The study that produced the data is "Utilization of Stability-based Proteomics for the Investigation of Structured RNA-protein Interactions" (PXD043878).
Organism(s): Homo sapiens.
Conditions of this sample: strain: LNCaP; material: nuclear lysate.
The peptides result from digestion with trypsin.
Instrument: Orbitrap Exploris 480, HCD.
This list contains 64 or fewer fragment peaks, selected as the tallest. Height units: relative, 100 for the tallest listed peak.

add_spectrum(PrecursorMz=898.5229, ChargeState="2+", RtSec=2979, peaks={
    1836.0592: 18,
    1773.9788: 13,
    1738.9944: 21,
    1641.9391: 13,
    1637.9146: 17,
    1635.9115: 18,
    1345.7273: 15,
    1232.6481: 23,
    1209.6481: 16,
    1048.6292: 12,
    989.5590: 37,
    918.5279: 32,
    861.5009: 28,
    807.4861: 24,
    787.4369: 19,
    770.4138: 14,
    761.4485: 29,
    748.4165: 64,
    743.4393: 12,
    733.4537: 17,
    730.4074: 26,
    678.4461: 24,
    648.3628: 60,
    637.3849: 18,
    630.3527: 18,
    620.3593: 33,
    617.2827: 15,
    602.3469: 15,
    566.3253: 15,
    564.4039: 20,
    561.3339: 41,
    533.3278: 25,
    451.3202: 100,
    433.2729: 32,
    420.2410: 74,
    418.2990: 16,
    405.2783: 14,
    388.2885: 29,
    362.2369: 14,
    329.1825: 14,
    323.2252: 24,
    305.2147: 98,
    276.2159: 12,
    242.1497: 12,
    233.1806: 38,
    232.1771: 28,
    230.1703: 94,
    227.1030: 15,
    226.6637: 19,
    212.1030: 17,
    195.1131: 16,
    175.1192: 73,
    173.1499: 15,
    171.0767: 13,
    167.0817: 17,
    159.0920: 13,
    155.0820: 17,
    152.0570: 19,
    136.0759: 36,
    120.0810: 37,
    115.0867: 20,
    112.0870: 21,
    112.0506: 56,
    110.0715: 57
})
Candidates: {"(tmtpro)-DLSQLQENLK(tmtpro)": 0.99}
Chemical formula: C66[13C]14H136N16[15N]4O25 | Monoisotopic mass: 1795.0337 Da | Precursor mass error: -1.3 ppm | Intensity explained: 37% | Backbone bonds with an ion: 9 of 9 | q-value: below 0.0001 | From protein: Cell division cycle and apoptosis regulator protein 1 (CCAR1, Q8IX12) | Position in protein: 1089-1098 | Precursor neutral mass: 1795.031 Da | Stretches of unproven order: none
Fragment matches:
  305.2147 whole tag
  329.1825 int LSQ
  420.2410 b1
  451.3202 y1
  533.3278 b2
  564.4039 y2
  602.3469 b3-H2O
  620.3593 b3
  678.4461 y3
  730.4074 b4-H2O
  748.4165 b4
  807.4861 y4
  861.5009 b5
  918.5279 y5-NH3
  989.5590 b6
  1048.6292 y6
  1232.6481 b8
  1345.7273 b9